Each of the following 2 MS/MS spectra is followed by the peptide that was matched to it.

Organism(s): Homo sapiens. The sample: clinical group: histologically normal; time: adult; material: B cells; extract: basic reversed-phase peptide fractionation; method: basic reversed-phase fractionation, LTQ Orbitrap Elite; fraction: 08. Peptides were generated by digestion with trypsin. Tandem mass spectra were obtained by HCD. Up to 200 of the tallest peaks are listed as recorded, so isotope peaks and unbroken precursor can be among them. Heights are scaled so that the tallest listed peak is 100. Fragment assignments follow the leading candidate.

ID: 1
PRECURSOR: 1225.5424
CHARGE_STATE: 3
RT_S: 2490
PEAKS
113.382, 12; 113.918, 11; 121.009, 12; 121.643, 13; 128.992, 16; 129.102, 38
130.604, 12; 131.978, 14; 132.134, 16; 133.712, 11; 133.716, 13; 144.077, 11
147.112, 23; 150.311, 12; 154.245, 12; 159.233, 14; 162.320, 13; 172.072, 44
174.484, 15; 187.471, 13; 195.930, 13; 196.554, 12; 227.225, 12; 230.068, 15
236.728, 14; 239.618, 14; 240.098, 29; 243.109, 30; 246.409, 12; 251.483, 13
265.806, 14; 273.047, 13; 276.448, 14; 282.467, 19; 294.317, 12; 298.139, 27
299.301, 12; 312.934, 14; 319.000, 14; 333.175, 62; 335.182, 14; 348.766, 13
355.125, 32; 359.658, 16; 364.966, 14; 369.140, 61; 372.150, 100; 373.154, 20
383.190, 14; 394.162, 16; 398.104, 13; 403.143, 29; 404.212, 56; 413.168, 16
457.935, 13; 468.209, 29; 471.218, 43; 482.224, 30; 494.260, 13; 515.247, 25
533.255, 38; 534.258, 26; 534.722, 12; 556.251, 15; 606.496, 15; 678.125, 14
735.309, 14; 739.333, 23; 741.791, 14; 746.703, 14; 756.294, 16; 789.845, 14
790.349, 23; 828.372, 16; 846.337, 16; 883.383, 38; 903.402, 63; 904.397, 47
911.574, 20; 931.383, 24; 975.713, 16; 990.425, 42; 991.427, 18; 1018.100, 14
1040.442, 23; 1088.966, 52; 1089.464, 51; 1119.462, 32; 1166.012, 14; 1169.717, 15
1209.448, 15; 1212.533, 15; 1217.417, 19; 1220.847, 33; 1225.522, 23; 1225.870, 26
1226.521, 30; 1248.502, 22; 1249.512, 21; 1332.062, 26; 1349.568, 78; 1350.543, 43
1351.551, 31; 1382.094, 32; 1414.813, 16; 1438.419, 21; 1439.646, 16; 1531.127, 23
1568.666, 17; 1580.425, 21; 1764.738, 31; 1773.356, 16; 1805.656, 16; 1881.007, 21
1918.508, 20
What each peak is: {"147.112": "y1+", "333.175": "y3+", "404.212": "y4+", "533.255": "y5+", "735.309": "y7+", "903.402": "y9+", "990.425": "y10+", "1119.462": "y11+", "1248.502": "y12+", "1349.568": "y13+", "739.333": "y14++", "789.845": "y15++", "172.072": "b1+", "243.109": "b2+", "372.150": "b3+", "471.218": "b4+", "1764.738": "b33++", "129.102": "y1-H2O+", "515.247": "y5-H2O+", "931.383": "y18-NH3++", "355.125": "b3-NH3+", "790.349": "b14-NH3++", "1040.442": "b19-NH3++", "144.077": "a1+", "298.139": "internal-PAE", "403.143": "internal-ASDE", "373.154": "b3+ isotope", "534.258": "y5+ isotope", "991.427": "y10+ isotope", "1249.512": "y12+ isotope"}
Top hit: [+43.0058]-QAEVANQETKEDLPAENGETKTEESPASDEAGEK [0.90]
PTMs: carbamylation on the N-terminus; Calculated mass: 3673.6351 Da; Precursor error: -8.1 ppm; Backbone bonds with an ion: 16 of 33; Protein: Non-histone chromosomal protein HMG-14 (HMGN1, P05114); Residues: 62-95; Order not shown by the fragments: A5-E19, P26-A27, S28-D29, G32-E33

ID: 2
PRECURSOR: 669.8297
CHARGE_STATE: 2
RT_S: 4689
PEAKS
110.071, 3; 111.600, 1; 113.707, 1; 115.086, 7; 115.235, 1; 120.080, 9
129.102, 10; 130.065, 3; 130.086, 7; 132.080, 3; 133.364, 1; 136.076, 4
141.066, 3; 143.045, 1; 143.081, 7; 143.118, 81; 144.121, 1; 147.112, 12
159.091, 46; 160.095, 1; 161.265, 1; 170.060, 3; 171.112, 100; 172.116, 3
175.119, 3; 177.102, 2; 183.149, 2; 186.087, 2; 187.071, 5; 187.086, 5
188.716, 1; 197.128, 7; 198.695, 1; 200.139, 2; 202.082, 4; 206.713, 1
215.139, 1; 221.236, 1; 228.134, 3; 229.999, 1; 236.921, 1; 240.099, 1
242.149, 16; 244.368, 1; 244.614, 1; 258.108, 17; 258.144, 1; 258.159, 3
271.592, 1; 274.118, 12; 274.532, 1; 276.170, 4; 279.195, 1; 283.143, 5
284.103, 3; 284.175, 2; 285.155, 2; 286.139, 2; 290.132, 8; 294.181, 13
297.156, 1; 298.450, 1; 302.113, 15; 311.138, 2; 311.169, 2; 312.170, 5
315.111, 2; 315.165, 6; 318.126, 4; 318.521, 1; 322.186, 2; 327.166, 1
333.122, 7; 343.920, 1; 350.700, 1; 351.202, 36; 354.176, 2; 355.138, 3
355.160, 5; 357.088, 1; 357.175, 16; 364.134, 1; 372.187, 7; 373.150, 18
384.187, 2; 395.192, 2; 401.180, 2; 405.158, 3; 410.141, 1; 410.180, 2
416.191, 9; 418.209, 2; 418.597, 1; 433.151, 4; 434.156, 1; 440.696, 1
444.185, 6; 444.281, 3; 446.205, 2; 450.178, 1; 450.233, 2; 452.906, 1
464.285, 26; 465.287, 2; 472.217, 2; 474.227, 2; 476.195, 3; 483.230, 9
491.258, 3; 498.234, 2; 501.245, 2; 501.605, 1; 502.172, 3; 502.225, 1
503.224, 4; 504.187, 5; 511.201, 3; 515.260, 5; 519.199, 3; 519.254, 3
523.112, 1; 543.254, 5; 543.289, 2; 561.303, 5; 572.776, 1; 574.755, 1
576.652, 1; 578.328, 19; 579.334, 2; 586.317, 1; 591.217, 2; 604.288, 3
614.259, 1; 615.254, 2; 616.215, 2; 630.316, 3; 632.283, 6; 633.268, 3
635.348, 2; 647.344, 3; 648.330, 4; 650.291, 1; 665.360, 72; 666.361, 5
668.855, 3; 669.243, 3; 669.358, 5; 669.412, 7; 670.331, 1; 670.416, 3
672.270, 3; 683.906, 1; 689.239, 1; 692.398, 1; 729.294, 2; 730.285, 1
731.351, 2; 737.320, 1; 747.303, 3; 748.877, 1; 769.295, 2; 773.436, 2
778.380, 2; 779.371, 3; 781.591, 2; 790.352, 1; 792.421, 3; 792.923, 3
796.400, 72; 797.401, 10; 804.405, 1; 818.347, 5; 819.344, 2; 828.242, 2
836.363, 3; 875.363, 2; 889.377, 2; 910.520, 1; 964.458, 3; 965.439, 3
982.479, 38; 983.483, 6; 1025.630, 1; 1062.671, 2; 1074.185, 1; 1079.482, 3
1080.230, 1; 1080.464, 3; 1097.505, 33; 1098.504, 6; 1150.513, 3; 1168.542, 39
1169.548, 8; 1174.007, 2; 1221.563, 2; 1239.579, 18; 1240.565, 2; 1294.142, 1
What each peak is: {"147.112": "y1+", "294.181": "y2+", "351.202": "y3+", "464.285": "y4+", "578.328": "y5+", "665.360": "y6+", "796.400": "y7+", "982.479": "y8+", "1097.505": "y9+", "1168.542": "y10+", "1239.579": "y11+", "171.112": "b2+", "242.149": "b3+", "357.175": "b4+", "543.254": "b5+", "875.363": "b8+", "129.102": "y1-H2O+", "130.086": "y1-NH3+", "276.170": "y2-H2O+", "561.303": "y5-NH3+", "647.344": "y6-H2O+", "648.330": "y6-NH3+", "779.371": "y7-NH3+", "483.230": "y8-NH3++", "1221.563": "y11-H2O+", "143.118": "a2+", "515.260": "a5+", "115.086": "internal-AA-CO", "143.081": "internal-AA", "187.071": "internal-AD", "200.139": "internal-NL-CO", "202.082": "internal-SN", "228.134": "internal-NL", "258.108": "internal-AAD", "274.118": "internal-DW-CO", "285.155": "internal-NLG", "290.132": "internal-WM-CO", "297.156": "internal-SNL-H2O", "302.113": "internal-DW", "315.111": "internal-MSN-H2O", "315.165": "internal-SNL", "318.126": "internal-WM", "333.122": "internal-MSN", "372.187": "internal-SNLG", "373.150": "internal-ADW", "405.158": "internal-WMS", "433.151": "internal-DWM", "444.185": "internal-AADW", "446.205": "internal-MSNL", "504.187": "internal-ADWM", "519.199": "internal-WMSN", "120.080": "immonium F", "159.091": "immonium W", "144.121": "a2+ isotope", "160.095": "immonium W isotope", "172.116": "b2+ isotope", "434.156": "internal-DWM isotope", "465.287": "y4+ isotope", "579.334": "y5+ isotope", "666.361": "y6+ isotope", "797.401": "y7+ isotope", "983.483": "y8+ isotope", "1098.504": "y9+ isotope", "1169.548": "y10+ isotope"}
Top hit: VAADWMSNLGFK [0.99]
PTMs: none; Calculated mass: 1337.6438 Da; Precursor error: +0.8 ppm; Backbone bonds with an ion: 11 of 11; Protein: Formin-like protein 1 (FMNL1, O95466); Residues: 100-111; Order not shown by the fragments: none